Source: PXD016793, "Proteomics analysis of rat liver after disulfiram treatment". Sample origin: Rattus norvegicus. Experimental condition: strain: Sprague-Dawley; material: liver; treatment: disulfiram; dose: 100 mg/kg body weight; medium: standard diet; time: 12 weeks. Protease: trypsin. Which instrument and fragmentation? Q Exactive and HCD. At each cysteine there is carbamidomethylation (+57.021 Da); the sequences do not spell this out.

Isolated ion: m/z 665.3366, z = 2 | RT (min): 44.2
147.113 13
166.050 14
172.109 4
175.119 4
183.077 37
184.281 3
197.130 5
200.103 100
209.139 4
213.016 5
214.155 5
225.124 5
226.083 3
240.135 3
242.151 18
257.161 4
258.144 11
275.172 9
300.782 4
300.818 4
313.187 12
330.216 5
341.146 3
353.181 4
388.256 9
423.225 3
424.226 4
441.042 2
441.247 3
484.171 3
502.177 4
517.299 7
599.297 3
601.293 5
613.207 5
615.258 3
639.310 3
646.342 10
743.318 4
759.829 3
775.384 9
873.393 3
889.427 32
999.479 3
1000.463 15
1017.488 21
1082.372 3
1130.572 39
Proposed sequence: AQLQNEEELQK
Probability correct: 99%
Modified residues: none
Error: +1.1 ppm
Intensity explained: 78%
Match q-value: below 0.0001
Measured neutral mass: 1328.659 Da
Peak annotations:
  147.11 y(1)
  172.11 a(2)
  183.08 b(2)-NH3
  200.10 b(2)
  214.16 internal QL-CO
  242.15 internal QL
  257.16 y(2)-H2O
  258.14 y(2)-NH3
  275.17 y(2)
  313.19 b(3)
  388.26 y(3)
  441.25 b(4)
  502.18 internal NEEE
  517.30 y(4)
  646.34 y(5)
  775.38 y(6)
  889.43 y(7)
  999.48 y(8)-H2O
  1000.46 y(8)-NH3
  1017.49 y(8)
  1130.57 y(9)